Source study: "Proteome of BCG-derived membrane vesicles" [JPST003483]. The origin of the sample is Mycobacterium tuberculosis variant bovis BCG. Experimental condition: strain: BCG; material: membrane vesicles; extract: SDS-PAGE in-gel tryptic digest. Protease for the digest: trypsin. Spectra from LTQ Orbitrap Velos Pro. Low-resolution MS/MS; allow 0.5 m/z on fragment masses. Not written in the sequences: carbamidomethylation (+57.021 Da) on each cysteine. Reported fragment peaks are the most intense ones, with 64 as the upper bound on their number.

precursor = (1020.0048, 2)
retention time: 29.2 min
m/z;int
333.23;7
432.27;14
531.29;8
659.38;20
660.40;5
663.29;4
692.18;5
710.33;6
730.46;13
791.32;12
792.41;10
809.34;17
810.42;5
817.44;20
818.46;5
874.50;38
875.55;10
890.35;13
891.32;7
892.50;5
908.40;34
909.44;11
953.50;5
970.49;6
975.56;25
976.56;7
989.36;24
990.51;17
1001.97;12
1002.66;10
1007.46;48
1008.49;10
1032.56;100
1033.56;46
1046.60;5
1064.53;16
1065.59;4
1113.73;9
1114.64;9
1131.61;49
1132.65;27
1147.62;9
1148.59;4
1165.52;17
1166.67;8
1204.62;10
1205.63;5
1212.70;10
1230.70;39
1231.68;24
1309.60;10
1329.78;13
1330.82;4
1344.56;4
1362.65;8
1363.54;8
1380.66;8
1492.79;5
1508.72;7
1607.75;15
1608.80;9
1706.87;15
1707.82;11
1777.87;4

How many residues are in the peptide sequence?
It has 21 residues.

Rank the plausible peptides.
DTQSDYVVVGTGSAGAVVASR
Confidence: near certain, 99%

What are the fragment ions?
1032.56 (y12), 1131.61 (y13), 1007.46 (b9), 1033.56 (y12+i), 1230.70 (y14), 874.50 (y10), 908.40 (b8), 1132.65 (y13+i), 975.56 (y11), 989.36 (b9-H2O), 1231.68 (y14+i), 817.44 (y9), 659.38 (y7), 1165.52 (b11), 809.34 (b7), 1064.53 (b10), 1607.75 (b17 or y17), 1706.87 (b18), 432.27 (y4 or b4), 1329.78 (y15), 730.46 (y8), 890.35 (b8-H2O), 791.32 (b7-H2O), 1707.82 (b18+i), 909.44 (b8+i), 1309.60 (b13), 875.55 (y10+i), 1204.62 (b12-H2O), 1212.70 (y14-H2O), 1008.49 (b9+i), 1114.64 (y13-NH3), 1147.62 (b11-H2O), 1380.66 (b14), 1166.67 (b11+i), 1362.65 (b14-H2O), 531.29 (y5), 1508.72 (b16), 333.23 (y3), 976.56 (y11+i), 710.33 (b6), 953.50 (y20-H2O²⁺), 810.42 (b7+i), 818.46 (y9+i), 692.18 (b6-H2O), 1046.60 (b10-H2O), 1492.79 (y16), 660.40 (y7+i), 1065.59 (b10+i), 1330.82 (y15+i), 1777.87 (b19)